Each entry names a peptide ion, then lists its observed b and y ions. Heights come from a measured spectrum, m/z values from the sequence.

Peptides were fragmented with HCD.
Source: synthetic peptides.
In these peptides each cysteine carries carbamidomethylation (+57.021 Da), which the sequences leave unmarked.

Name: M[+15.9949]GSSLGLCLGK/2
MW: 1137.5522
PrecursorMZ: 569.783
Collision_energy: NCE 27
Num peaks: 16
147.11 14 y1
204.13 31 y2
205.06 74 b2
292.10 23 b3
317.22 16 y3
379.13 5 b4
380.72 4 y7^2
477.25 38 y4
492.21 6 b5
590.33 11 y5
647.35 100 y6
760.44 30 y7
822.35 3 b8
847.47 56 y8
934.50 26 y9
991.52 21 y10

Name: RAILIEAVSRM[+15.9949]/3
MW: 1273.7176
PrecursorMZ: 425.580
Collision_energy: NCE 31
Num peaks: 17
166.05 13 y1
228.15 2 b2
254.63 6 y4^2
284.20 2 b5^2
322.15 5 y2
341.23 18 b3
348.72 3 b6^2
409.19 53 y3
454.31 100 b4
508.25 29 y4
555.34 1 b10^2
567.40 50 b5
579.29 37 y5
696.44 34 b6
708.33 25 y6
767.48 14 b7
821.42 2 y7

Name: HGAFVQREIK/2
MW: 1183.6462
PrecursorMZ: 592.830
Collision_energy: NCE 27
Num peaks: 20
147.11 41 y1
195.09 75 b2
260.20 30 y2
266.12 32 b3
389.24 5 y3
413.19 20 b4
463.24 36 b8^2
495.79 9 y8^2
512.26 12 b5
519.78 100 b9^2
524.30 51 y9^2
545.34 9 y4
640.32 7 b6
673.40 21 y5
772.47 25 y6
796.42 5 b7
919.54 49 y7
925.46 28 b8
990.57 54 y8
1047.59 83 y9

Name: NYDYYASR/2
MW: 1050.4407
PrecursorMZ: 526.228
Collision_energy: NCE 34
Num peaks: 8
175.12 17 y1
262.15 6 y2
278.11 18 b2
333.19 28 y3
393.14 10 b3
496.25 39 y4
659.31 70 y5
774.34 100 y6